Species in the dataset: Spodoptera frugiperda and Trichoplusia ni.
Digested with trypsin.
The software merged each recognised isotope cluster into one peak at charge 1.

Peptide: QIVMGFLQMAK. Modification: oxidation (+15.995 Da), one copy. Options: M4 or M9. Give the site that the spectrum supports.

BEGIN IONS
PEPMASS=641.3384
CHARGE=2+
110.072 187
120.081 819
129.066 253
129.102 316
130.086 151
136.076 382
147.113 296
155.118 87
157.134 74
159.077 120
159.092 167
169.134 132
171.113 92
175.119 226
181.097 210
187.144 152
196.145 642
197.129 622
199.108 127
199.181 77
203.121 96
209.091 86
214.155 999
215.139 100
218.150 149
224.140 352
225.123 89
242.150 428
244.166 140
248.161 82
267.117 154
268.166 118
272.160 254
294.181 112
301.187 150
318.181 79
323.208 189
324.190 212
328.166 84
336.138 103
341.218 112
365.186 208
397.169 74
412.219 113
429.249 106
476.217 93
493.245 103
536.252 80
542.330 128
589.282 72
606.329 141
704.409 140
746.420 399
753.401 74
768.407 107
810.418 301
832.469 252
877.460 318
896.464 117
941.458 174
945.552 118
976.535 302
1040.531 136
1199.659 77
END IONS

Placement on M9 fits y3 at 365.186, y5 at 606.329 and y7 at 810.418; placement on M4 does not. Assigned site M9: QIVMGFLQM(ox)AK.

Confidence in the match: 99%
Annotated peaks:
120.081	imm(F)
129.102	y1-H2O
130.086	y1-NH3
147.113	y1
214.155	a2
218.150	y2
224.140	b2-H2O
225.123	b2-NH3
242.150	b2
301.187	y3-CH4SO
318.181	int. GFL
323.208	b3-H2O
324.190	b3-NH3
336.138	int. MGF
341.218	b3
365.186	y3
429.249	y4-CH4SO
476.217	y4-NH3
493.245	y4
536.252	int. FLQM(ox)
542.330	y5-CH4SO
606.329	y5
746.420	y7-CH4SO
753.401	y6
810.418	y7
877.460	y8-CH4SO
941.458	y8
976.535	y9-CH4SO
1040.531	y9